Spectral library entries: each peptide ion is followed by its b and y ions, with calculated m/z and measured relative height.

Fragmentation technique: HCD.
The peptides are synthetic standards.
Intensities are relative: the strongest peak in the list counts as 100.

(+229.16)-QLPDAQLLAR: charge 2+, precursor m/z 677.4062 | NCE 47
175.119 60 y1
246.156 11 y2
358.229 100 b1
359.240 12 y3
471.313 55 b2
472.324 12 y4
600.383 3 y5
671.420 56 y6
683.393 54 b4
754.430 19 b5
786.447 3 y7
882.488 18 b6
883.500 19 y8
995.572 2 b7
996.584 4 y9

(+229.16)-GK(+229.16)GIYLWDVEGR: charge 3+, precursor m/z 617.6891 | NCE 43
175.119 42 y1
232.140 100 y2
287.192 8 b1
322.728 6 b2++
351.239 22 b3++
361.183 11 y3
407.781 50 b4++
460.251 89 y4
489.313 71 b5++
545.855 33 b6++
575.278 17 y5
638.895 4 b7++
644.450 2 b2
696.408 52 b8++
701.471 5 b3
745.942 2 b9++
761.358 15 y6
782.938 1 y11++
810.464 1 b10++
814.555 5 b4
874.442 9 y7
977.618 4 b5
1037.505 9 y8
1090.703 1 b6
1150.589 2 y9
1207.611 4 y10

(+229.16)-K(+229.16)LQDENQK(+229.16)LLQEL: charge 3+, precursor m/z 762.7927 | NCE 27
132.102 8 y1
261.145 3 y2
294.218 8 b1++
350.760 10 b2++
389.203 18 y3
414.789 18 b3++
472.302 100 b4++
502.287 5 y4
536.824 23 b5++
587.428 5 b1
593.845 18 b6++
615.371 5 y5
657.875 18 b7++
836.503 35 b8++
893.046 30 b9++
943.598 3 b4
949.588 50 b10++
972.629 10 y6
1013.617 12 b11++
1072.640 3 b5
1078.138 3 b12++
1100.688 3 y7
1214.731 5 y8
1343.773 12 y9

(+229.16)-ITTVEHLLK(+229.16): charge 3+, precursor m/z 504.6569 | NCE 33
343.254 3 b1
370.255 25 y4++
376.276 34 y1
434.776 3 y5++
444.302 2 b2
455.763 100 b6++
489.360 97 y2
512.305 25 b7++
545.350 11 b3
568.847 4 b8++
585.358 2 y8++
602.444 43 y3
644.418 15 b4
739.503 6 y4
773.461 56 b5
868.545 1 y5
910.520 3 b6

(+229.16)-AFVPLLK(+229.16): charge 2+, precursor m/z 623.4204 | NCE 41
301.207 56 b1
350.252 2 y4++
376.276 39 y1
448.276 100 b2
489.360 25 y2
547.344 53 b3
602.444 7 y3
644.397 2 b4
699.497 71 y4
757.481 8 b5
798.565 7 y5
870.565 4 b6
945.633 4 y6

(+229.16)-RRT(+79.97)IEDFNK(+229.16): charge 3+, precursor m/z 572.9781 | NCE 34
271.690 26 b2++
362.197 4 b3++
376.276 30 y1
386.271 6 b1
418.739 9 b4++
483.260 45 b5++
490.319 31 y2
540.774 58 b6++
614.308 8 b7++
637.387 100 y3
671.329 3 b8++
752.414 28 y4
881.457 15 y5
994.541 16 y6

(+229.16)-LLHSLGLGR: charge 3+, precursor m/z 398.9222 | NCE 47
175.119 18 y1
232.140 6 y2
297.202 3 b3++
340.718 2 b4++
343.254 100 b1
345.224 3 y3
402.246 18 y4
456.338 48 b2
515.330 5 y5
602.362 6 y6

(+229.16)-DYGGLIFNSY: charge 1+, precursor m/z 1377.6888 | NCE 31
345.197 17 b1
508.260 12 b2
565.282 12 b3
622.303 38 b4
735.387 100 b5
848.472 68 b6
995.540 25 b7
1109.583 22 b8
1196.615 6 b9

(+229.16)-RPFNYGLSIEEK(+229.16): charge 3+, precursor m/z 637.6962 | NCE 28
376.276 40 y1
482.764 20 b6++
505.318 60 y2
539.306 60 b7++
582.822 80 b8++
634.361 100 y3
639.364 60 b9++
703.885 60 b10++
747.445 20 y4
834.477 40 y5

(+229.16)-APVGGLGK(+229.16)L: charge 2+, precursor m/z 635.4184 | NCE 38
301.207 93 b1
398.260 6 b2
485.318 15 y8++
489.360 6 y2
497.328 10 b3
546.381 18 y3
554.350 5 b4
569.871 14 b8++
611.371 6 b5
659.465 5 y4
716.487 9 y5
724.456 6 b6
773.508 39 y6
781.477 3 b7
872.577 10 y7
969.629 100 y8

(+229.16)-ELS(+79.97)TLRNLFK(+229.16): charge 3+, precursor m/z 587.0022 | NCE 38
262.176 1 y2++
359.213 30 b1
376.276 83 y1
453.790 21 y5++
472.297 15 b2
505.268 9 b6++
510.332 16 y6++
523.344 100 y2
560.856 48 y7++
636.428 31 y3
750.471 46 y4

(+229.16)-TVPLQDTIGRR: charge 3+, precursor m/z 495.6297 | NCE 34
175.119 25 y1
194.624 2 y3++
251.166 5 y4++
301.690 100 y5++
331.220 10 y2
359.204 7 y6++
388.242 12 y3
423.233 6 y7++
430.286 95 b2
479.775 1 y8++
501.326 6 y4
527.339 2 b3
528.301 17 y9++
577.836 7 y10++
602.373 6 y5
640.423 32 b4
655.885 18 b10++
717.400 8 y6
845.459 3 y7
883.509 23 b6
984.556 1 b7
1055.596 2 y9

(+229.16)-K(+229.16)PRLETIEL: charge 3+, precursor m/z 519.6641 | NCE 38
132.102 100 y1
261.145 8 y2
294.218 16 b1++
420.795 11 b3++
477.337 3 b4++
541.858 48 b5++
587.428 12 b1
592.382 95 b6++
648.924 42 b7++
713.445 37 b8++
970.557 4 y8
1183.756 1 b6

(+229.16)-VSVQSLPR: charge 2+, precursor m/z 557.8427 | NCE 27
175.119 39 y1
272.172 46 y2
329.239 98 b1
385.256 11 y3
416.271 20 b2
472.288 12 y4
515.339 16 b3
600.346 21 y5
643.398 27 b4
699.415 12 y6
730.430 45 b5
786.447 96 y7
843.514 100 b6